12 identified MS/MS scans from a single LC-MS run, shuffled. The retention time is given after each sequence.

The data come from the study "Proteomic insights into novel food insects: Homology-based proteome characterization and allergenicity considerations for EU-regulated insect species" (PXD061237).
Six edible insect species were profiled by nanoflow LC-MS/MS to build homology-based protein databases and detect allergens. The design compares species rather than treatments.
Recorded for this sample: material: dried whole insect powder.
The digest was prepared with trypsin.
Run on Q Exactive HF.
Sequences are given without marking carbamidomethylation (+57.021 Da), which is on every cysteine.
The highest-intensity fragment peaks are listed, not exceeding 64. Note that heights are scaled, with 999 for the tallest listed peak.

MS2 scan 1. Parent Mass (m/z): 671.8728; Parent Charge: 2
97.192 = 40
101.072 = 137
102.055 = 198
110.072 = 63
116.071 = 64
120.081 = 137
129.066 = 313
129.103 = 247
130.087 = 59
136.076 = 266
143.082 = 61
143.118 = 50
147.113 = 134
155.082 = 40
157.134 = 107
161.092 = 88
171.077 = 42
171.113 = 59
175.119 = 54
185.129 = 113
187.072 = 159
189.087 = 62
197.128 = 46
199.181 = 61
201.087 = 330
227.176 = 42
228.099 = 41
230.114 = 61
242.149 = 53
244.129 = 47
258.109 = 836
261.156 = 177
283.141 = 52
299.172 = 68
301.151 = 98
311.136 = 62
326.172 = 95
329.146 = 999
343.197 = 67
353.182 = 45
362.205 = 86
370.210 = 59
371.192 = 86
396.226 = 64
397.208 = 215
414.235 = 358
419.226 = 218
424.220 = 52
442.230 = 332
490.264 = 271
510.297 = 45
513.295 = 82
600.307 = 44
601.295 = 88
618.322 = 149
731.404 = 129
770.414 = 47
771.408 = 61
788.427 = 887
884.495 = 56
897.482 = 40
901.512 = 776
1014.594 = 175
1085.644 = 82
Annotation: y1 at 147.113; y2 at 261.156; y3 at 362.205; y4 at 419.226; y5 at 490.264; y6 at 618.322; y7 at 731.404; y8 at 788.427; y9 at 901.512; y10 at 1014.594; y11 at 1085.644; b2 at 129.066; b3 at 258.109; b4 at 329.146; b5 at 442.230; y1-H2O at 129.103; y1-NH3 at 130.087; y2-NH3 at 244.129; y6-H2O at 600.307; y6-NH3 at 601.295; y8-H2O at 770.414; y8-NH3 at 771.408; b4-H2O at 311.136; b5-H2O at 424.220; a2 at 101.072; a3 at 230.114; a4 at 301.151; a5 at 414.235; internal IG-CO at 143.118; internal AI-CO at 157.134; internal IG at 171.113; internal AI at 185.129; internal GE at 187.072; internal II-CO at 199.181; internal EA at 201.087; internal II at 227.176; internal LQ at 242.149; internal GLQ at 299.172; internal GLQA at 370.210; internal GEAI at 371.192; E immonium at 102.055
Possible peptides:
  AGEAIIGLQAGTNK: 99%
tR = 28.6 min

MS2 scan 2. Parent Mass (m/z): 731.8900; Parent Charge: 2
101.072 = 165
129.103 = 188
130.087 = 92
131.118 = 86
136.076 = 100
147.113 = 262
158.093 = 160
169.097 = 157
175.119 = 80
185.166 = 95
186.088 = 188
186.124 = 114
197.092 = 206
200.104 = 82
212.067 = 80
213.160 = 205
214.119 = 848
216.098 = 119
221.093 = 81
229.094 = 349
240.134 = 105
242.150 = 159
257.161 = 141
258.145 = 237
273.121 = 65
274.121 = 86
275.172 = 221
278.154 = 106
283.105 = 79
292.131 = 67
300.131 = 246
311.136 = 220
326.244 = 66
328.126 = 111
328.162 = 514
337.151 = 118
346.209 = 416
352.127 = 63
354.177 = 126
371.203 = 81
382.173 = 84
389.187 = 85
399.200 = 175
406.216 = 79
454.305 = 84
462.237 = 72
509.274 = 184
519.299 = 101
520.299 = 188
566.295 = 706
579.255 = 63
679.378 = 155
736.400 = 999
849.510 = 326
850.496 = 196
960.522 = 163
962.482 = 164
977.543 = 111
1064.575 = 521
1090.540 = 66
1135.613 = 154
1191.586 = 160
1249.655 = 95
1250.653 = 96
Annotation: y1 at 147.113; y2 at 275.172; y3 at 346.209; y4 at 509.274; y5 at 566.295; y6 at 679.378; y7 at 736.400; y9 at 977.543; y10 at 1064.575; y11 at 1135.613; y12 at 1249.655; b2 at 214.119; b3 at 328.162; b4 at 399.200; y1-H2O at 129.103; y1-NH3 at 130.087; y2-H2O at 257.161; y2-NH3 at 258.145; y9-NH3 at 960.522; b2-NH3 at 197.092; b3-NH3 at 311.136; b4-NH3 at 382.173; a2 at 186.124; a4 at 371.203; internal NA-CO at 158.093; internal NA at 186.088; internal AQ at 200.104; internal SQ at 216.098; internal GY at 221.093; internal NN at 229.094; internal QI at 242.150; internal NAS at 273.121; internal GYA at 292.131; internal NNA at 300.131; Q immonium at 101.072; Y immonium at 136.076; y12 iso1 at 1250.653
Possible peptides:
  VNNASQIGIGYAQK: 99%
tR = 24.2 min

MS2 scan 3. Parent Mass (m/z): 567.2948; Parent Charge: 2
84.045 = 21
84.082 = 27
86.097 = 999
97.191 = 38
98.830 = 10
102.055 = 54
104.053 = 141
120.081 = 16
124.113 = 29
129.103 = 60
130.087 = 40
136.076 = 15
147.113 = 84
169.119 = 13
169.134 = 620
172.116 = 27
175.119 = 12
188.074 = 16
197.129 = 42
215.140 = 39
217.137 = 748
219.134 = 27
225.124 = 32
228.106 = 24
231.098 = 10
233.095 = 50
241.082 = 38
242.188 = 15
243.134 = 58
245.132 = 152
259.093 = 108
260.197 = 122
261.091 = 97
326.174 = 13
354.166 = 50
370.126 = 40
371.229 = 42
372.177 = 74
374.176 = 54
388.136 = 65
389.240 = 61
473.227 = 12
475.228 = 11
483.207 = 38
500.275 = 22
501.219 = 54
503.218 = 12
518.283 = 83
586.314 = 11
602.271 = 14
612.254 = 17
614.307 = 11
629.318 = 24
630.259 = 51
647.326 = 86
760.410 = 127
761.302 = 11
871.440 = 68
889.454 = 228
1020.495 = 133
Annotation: y1 at 147.113; y2 at 260.197; y3 at 389.240; y4 at 518.283; y5 at 647.326; y6 at 760.410; y7 at 889.454; y8 at 1020.495; b2 at 245.132; b3 at 374.176; y1-H2O at 129.103; y1-NH3 at 130.087; y2-H2O at 242.188; y3-H2O at 371.229; y4-H2O at 500.275; y5-H2O at 629.318; y7-H2O at 871.440; a2 at 217.137; internal EL-CO at 215.140; internal EL-H2O at 225.124; internal EE-CO at 231.098; internal ME-CO at 233.095; internal EE-H2O at 241.082; internal EL at 243.134; internal EE at 259.093; internal ME at 261.091; internal ELE-H2O at 354.166; internal EEE-H2O at 370.126; internal ELE at 372.177; internal EEE at 388.136; internal ELEE at 501.219; internal MELE at 503.218; E-H2O immonium at 84.045; K-NH3 immonium at 84.082; L/I immonium at 86.097; E immonium at 102.055; M immonium at 104.053
Possible peptides:
  IMELEEELK: 99%
tR = 33.2 min

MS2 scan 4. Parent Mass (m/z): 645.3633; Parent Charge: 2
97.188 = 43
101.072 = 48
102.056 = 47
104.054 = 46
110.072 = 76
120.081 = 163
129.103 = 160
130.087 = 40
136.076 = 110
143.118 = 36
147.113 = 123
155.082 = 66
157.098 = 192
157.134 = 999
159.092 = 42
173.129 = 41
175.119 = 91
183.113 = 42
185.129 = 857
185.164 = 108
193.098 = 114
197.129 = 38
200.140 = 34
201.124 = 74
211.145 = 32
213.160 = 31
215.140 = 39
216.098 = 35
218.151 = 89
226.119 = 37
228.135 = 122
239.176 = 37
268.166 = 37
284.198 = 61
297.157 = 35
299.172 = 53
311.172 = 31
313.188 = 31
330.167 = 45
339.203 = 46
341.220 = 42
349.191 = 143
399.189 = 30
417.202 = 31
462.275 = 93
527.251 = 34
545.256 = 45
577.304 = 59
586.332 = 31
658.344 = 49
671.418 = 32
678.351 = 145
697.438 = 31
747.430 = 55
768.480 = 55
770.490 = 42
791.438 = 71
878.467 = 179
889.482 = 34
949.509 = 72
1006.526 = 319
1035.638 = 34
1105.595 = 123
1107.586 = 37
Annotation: y1 at 147.113; y2 at 218.151; y6 at 678.351; y7 at 791.438; y8 at 878.467; y9 at 949.509; y10 at 1006.526; y11 at 1105.595; b2 at 185.129; b3 at 284.198; b4 at 341.220; y1-H2O at 129.103; y1-NH3 at 130.087; y2-H2O at 200.140; y2-NH3 at 201.124; a2 at 157.134; internal VG at 157.098; internal IV-CO at 185.164; internal IV at 213.160; internal GAS at 216.098; internal VGA at 228.135; E immonium at 102.056; M immonium at 104.054
Possible peptides:
  AIVGASLAEIM[Oxidation]AK: 99%
tR = 40.2 min

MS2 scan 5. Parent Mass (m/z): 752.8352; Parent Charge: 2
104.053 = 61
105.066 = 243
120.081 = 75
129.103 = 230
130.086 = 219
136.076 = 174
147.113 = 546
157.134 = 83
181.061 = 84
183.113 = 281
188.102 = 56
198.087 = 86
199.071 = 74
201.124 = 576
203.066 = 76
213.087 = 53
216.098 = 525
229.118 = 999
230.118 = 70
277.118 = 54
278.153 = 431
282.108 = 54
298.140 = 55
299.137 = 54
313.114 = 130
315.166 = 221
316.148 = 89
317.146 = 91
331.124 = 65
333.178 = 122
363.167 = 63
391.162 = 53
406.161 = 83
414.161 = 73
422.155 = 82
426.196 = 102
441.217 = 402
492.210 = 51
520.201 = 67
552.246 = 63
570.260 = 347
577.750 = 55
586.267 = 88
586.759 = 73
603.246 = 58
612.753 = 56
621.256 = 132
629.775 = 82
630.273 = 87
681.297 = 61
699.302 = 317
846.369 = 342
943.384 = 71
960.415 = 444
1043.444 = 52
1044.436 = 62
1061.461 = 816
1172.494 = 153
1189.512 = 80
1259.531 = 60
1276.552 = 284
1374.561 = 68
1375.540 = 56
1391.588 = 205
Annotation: y1 at 147.113; y2 at 278.153; y3 at 441.217; y4 at 570.260; y5 at 699.302; y6 at 846.369; y7 at 960.415; y8 at 1061.461; y9 at 1189.512; y10 at 1276.552; y11 at 1391.588; b2 at 229.118; b3 at 316.148; y1-H2O at 129.103; y1-NH3 at 130.086; y4-H2O at 552.246; y5-H2O at 681.297; y7-NH3 at 943.384; y8-H2O at 1043.444; y8-NH3 at 1044.436; y9-NH3 at 1172.494; y10-NH3 at 1259.531; y10-H2O++ at 629.775; y11-NH3 at 1374.561; b3-H2O at 298.140; b4-H2O at 426.196; a2 at 201.124; internal SQ-CO at 188.102; internal SQ-H2O at 198.087; internal DS at 203.066; internal SQ at 216.098; internal FE at 277.118; internal SQT-H2O at 299.137; internal DSQ-H2O at 313.114; internal SQT at 317.146; internal DSQ at 331.124; internal TNF at 363.167; internal NFE at 391.162; internal FEE at 406.161; internal EEY at 422.155; internal TNFE at 492.210; internal NFEE at 520.201; M immonium at 104.053; F immonium at 120.081; Y immonium at 136.076; y10-H2O++ iso1 at 630.273
Possible peptides:
  LDSQTNFEEYMK: 99%
tR = 10.1 min

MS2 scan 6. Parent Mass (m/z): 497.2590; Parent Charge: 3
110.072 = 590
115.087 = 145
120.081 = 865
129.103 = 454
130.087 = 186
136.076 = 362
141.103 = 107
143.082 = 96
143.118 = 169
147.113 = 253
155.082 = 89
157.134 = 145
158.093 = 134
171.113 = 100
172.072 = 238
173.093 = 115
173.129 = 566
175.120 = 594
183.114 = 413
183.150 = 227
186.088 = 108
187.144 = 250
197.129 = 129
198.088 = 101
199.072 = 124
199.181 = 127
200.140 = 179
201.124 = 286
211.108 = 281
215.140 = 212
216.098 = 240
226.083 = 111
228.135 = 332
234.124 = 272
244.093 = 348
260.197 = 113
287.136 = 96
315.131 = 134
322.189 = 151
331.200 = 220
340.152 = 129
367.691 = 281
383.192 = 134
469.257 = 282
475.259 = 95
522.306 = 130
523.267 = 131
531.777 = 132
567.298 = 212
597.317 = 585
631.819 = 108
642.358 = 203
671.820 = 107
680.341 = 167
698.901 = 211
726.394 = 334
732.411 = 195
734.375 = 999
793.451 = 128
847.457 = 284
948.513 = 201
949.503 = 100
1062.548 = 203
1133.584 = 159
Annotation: y1 at 175.120; y2 at 322.189; y3 at 469.257; y4 at 597.317; y5 at 734.375; y5++ at 367.691; y6 at 847.457; y7 at 948.513; y8 at 1062.548; y8++ at 531.777; y9 at 1133.584; y9++ at 567.298; y10++ at 631.819; b2 at 228.135; y1-NH3 at 158.093; y8-NH3++ at 523.267; b2-NH3 at 211.108; b3-NH3 at 340.152; a2 at 200.140; internal AN at 186.088; internal TL-CO at 187.144; internal TL-H2O at 197.129; internal NT-H2O at 198.088; internal TL at 215.140; internal NT at 216.098; internal NE-H2O at 226.083; internal NE at 244.093; internal ANT at 287.136; internal NEA at 315.131; H immonium at 110.072; F immonium at 120.081
Possible peptides:
  LNEANTLHQFFR: 99%
tR = 31.4 min

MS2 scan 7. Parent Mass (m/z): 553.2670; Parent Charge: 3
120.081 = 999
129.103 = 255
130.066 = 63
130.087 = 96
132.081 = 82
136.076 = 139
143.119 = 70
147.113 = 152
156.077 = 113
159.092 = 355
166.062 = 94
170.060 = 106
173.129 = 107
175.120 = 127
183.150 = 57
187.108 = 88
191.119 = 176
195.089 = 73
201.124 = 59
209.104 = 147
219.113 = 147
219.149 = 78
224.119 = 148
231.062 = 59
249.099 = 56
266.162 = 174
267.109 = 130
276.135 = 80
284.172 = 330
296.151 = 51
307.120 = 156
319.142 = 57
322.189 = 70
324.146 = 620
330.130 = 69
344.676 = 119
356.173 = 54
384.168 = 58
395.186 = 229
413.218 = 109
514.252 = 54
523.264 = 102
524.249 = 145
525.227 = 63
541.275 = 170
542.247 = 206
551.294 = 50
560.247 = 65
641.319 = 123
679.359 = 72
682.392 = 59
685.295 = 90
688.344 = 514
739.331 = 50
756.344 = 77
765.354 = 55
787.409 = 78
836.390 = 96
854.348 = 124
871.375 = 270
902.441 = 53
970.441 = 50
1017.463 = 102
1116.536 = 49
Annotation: y1 at 147.113; y2 at 284.172; y3 at 413.218; y4 at 541.275; y5 at 688.344; y5++ at 344.676; y6 at 787.409; y7 at 902.441; y8 at 1017.463; y9 at 1116.536; b2 at 324.146; b3 at 395.186; b4 at 542.247; b5 at 641.319; b6 at 756.344; b7 at 871.375; b8 at 970.441; y1-H2O at 129.103; y1-NH3 at 130.087; y2-H2O at 266.162; y4-H2O at 523.264; b4-H2O at 524.249; a2 at 296.151; internal AF-CO at 191.119; internal HA at 209.104; internal AF at 219.113; internal DD at 231.062; internal EH-H2O at 249.099; internal EH at 267.109; internal FQ at 276.135; internal VDD at 330.130; internal HAF at 356.173; F immonium at 120.081; W immonium at 159.092
Possible peptides:
  WHAFVDDVFQEHK: 99%
tR = 32.3 min

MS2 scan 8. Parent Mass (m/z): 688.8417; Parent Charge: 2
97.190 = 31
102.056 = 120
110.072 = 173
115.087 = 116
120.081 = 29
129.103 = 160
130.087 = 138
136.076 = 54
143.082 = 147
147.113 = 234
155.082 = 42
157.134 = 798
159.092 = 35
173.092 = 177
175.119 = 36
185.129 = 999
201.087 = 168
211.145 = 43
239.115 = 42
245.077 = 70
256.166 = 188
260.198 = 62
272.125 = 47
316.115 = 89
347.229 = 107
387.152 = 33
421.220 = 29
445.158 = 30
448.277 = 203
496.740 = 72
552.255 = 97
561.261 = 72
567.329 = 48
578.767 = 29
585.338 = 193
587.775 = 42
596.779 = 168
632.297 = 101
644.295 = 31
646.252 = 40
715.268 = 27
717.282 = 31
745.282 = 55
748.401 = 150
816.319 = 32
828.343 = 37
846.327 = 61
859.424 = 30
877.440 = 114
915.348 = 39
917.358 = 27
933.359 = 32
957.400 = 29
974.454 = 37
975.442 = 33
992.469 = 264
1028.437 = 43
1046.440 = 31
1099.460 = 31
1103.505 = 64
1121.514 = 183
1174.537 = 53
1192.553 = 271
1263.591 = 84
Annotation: y1 at 147.113; y2 at 260.198; y3 at 347.229; y4 at 448.277; y5 at 585.338; y6 at 748.401; y7 at 877.440; y8 at 992.469; y8++ at 496.740; y9 at 1121.514; y9++ at 561.261; y10 at 1192.553; y10++ at 596.779; y11 at 1263.591; y11++ at 632.297; b2 at 185.129; b3 at 256.166; y1-H2O at 129.103; y1-NH3 at 130.087; y5-H2O at 567.329; y8-H2O at 974.454; y8-NH3 at 975.442; y9-H2O at 1103.505; y9-H2O++ at 552.255; y10-H2O at 1174.537; y10-H2O++ at 587.775; a2 at 157.134; internal AA-CO at 115.087; internal AA at 143.082; internal AE-CO at 173.092; internal AE at 201.087; internal HT at 239.115; internal ED at 245.077; internal AAE at 272.125; internal AED at 316.115; internal AAED at 387.152; internal AEDE at 445.158; E immonium at 102.056; H immonium at 110.072; Y immonium at 136.076
Possible peptides:
  LAAEDEYHTSLK: 99%
tR = 20.2 min

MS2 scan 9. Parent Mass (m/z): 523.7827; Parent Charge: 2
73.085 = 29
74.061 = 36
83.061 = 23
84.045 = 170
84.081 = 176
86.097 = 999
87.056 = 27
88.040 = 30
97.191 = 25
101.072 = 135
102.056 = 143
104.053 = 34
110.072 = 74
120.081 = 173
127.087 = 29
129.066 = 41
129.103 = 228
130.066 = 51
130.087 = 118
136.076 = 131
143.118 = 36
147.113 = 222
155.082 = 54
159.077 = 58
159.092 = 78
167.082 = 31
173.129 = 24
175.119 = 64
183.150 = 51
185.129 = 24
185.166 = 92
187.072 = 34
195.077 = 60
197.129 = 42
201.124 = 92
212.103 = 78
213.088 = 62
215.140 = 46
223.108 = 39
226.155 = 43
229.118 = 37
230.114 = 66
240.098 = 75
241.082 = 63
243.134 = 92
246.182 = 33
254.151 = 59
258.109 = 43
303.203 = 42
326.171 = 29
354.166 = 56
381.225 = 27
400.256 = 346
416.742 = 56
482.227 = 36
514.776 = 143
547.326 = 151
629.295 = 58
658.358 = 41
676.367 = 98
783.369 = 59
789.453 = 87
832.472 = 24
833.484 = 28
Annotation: y1 at 147.113; y2 at 246.182; y3 at 303.203; y4 at 400.256; y5 at 547.326; y6 at 676.367; y7 at 789.453; b2 at 258.109; y1-H2O at 129.103; y1-NH3 at 130.087; y6-H2O at 658.358; b2-H2O at 240.098; b2-NH3 at 241.082; b3-NH3 at 354.166; b4-H2O at 482.227; b5-H2O at 629.295; b7-H2O at 783.369; a1 at 101.072; a2 at 230.114; precursor-H2O++ at 514.776; internal PG-CO at 127.087; internal PG at 155.082; internal EL-CO at 215.140; internal EL at 243.134; internal PGV at 254.151; E-H2O immonium at 84.045; K-NH3 immonium at 84.081; L/I immonium at 86.097; E immonium at 102.056; F immonium at 120.081
Possible peptides:
  QELEFPGVK: 99%
tR = 31.8 min

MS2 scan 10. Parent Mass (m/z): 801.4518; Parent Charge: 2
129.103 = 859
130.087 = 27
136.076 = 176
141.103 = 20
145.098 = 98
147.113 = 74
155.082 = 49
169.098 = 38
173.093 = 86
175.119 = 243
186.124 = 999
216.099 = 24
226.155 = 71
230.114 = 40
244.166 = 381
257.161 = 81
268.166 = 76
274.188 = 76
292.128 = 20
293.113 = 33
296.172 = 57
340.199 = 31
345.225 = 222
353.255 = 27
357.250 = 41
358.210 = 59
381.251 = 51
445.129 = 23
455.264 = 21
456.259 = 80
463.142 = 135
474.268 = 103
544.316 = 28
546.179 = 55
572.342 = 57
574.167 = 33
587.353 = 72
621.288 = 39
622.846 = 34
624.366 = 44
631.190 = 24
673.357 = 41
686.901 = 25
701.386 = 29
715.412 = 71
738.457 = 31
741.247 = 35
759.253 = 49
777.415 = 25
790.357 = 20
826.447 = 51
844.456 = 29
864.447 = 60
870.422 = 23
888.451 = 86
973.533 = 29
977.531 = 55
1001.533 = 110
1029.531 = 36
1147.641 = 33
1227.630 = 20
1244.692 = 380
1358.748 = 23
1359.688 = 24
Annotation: y1 at 147.113; y2 at 244.166; y3 at 357.250; y5 at 572.342; y6 at 701.386; y7 at 864.447; y8 at 977.531; y10 at 1147.641; y11 at 1244.692; y11++ at 622.846; y12++ at 686.901; y13++ at 715.412; b2 at 173.093; b3 at 230.114; b4 at 358.210; b5 at 455.264; b8 at 738.457; b13 at 1358.748; y1-H2O at 129.103; y1-NH3 at 130.087; y2-H2O at 226.155; b2-H2O at 155.082; b4-H2O at 340.199; b12-H2O at 1227.630; a2 at 145.098; internal AGK at 257.161; internal PGI at 268.166; internal PGII at 381.251; internal PGIIY at 544.316; internal PGIIYE at 673.357; Y immonium at 136.076
Possible peptides:
  TAGKPGIIYESQLPK: 99%
tR = 25.7 min

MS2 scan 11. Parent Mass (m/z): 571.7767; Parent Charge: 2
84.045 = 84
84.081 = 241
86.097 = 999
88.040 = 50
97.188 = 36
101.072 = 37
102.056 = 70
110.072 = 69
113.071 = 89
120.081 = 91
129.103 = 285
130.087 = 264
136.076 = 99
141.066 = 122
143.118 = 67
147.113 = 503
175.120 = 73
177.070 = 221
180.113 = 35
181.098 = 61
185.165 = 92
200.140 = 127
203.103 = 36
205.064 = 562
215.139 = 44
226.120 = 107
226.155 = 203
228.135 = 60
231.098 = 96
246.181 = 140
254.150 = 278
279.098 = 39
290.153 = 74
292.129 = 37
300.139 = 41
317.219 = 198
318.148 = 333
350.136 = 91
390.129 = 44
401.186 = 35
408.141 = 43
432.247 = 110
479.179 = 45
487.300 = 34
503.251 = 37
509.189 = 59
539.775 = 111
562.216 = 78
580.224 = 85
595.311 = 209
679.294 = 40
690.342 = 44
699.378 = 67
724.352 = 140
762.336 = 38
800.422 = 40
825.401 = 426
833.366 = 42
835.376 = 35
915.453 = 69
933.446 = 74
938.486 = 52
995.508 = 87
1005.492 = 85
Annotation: y1 at 147.113; y2 at 246.181; y3 at 317.219; y4 at 432.247; y5 at 595.311; y6 at 724.352; y7 at 825.401; y8 at 938.486; y9 at 995.508; b2 at 205.064; b3 at 318.148; y1-H2O at 129.103; y1-NH3 at 130.087; b2-CH4SO at 141.066; b3-CH4SO at 254.150; b3-H2O at 300.139; b4-H2O at 401.186; b7-CH4SO at 762.336; b8-CH4SO at 833.366; a2 at 177.070; a3 at 290.153; precursor-CH4SO++ at 539.775; internal TE-CO at 203.103; internal LT at 215.139; internal TE at 231.098; internal YD at 279.098; internal YDA at 350.136; internal EYD-H2O at 390.129; internal EYD at 408.141; internal EYDA at 479.179; internal TEYD at 509.189; E-H2O immonium at 84.045; K-NH3 immonium at 84.081; L/I immonium at 86.097; D immonium at 88.040; E immonium at 102.056; Y immonium at 136.076
Possible peptides:
  M[Oxidation]GLTEYDAVK: 99%
tR = 23.7 min

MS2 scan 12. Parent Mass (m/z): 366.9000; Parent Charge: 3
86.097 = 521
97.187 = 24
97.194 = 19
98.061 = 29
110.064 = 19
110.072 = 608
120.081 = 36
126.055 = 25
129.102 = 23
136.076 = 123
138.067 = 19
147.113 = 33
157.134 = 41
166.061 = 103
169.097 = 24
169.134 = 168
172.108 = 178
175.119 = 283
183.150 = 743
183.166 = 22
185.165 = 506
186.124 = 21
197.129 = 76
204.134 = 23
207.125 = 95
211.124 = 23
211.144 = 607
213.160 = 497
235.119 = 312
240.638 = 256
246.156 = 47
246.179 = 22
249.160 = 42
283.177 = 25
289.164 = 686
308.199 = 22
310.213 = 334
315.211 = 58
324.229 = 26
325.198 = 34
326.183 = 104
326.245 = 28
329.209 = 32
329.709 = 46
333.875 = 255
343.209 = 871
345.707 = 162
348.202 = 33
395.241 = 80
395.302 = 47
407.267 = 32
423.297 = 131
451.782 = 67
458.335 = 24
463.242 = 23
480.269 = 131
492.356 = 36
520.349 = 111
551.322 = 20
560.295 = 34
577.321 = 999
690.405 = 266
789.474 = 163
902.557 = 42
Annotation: y1 at 175.119; y2 at 246.156; y3 at 343.209; y3++ at 172.108; y4 at 480.269; y4++ at 240.638; y5 at 577.321; y5++ at 289.164; y6 at 690.405; y6++ at 345.707; y7 at 789.474; y7++ at 395.241; y8 at 902.557; y8++ at 451.782; y9+++ at 333.875; b2 at 197.129; b3 at 310.213; y3-H2O at 325.198; y3-NH3 at 326.183; y4-NH3 at 463.242; y5-NH3 at 560.295; a2 at 169.134; internal PA at 169.097; internal PL-CO at 183.150; internal LV-CO at 185.165; internal PH-CO at 207.125; internal PL at 211.144; internal LV at 213.160; internal PH at 235.119; internal LVL at 326.245; internal LPH at 348.202; internal PLVL at 423.297; internal PLVLP at 520.349; L/I immonium at 86.097; H immonium at 110.072
Possible peptides:
  VPLVLPHPAR: 99%
tR = 27.2 min